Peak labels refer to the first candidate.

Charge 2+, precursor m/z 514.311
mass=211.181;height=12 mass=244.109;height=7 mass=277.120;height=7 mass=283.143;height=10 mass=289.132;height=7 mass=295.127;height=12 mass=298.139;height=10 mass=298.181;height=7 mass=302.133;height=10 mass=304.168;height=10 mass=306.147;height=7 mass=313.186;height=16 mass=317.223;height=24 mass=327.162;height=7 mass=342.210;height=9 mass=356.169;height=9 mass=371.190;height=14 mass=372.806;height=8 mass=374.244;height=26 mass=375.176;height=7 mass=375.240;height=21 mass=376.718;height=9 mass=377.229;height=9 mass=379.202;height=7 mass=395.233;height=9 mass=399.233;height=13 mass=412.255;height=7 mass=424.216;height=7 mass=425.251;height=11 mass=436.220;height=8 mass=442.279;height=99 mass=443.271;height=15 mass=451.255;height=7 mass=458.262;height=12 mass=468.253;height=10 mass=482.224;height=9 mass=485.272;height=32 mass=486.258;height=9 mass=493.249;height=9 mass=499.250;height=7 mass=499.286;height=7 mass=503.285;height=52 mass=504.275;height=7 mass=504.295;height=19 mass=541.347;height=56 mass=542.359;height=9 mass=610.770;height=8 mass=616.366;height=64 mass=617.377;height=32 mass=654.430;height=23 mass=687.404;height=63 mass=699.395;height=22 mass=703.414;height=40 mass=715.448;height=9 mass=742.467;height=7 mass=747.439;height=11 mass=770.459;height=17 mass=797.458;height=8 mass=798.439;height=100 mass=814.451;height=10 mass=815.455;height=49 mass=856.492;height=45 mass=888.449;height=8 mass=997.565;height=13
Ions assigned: {"y7-17": 798.44, "y5": 616.37, "y6": 687.40, "y4": 503.29, "y7": 815.46, "y4-18": 485.27, "y3": 317.22, "internal-LQA": 313.19, "internal-ALE(+57.02)": 371.19, "y7-18(2+)": 399.23, "b4-17": 395.23, "y4-17": 486.26, "y7-18": 797.46, "b4": 412.26, "internal-QALE(+57.02)": 499.25}
Peptide: VLQALE(+57.02)GLK
Posterior probability: 65%
Other candidates: something unlisted 35%

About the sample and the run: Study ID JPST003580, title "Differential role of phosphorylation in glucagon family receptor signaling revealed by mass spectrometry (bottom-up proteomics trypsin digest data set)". Organism(s): Homo sapiens. Sample details: strain: FreeStyle 293-F; material: cells; treatment: vehicle (DMSO); time: 10 min. Proteolysis was carried out with trypsin.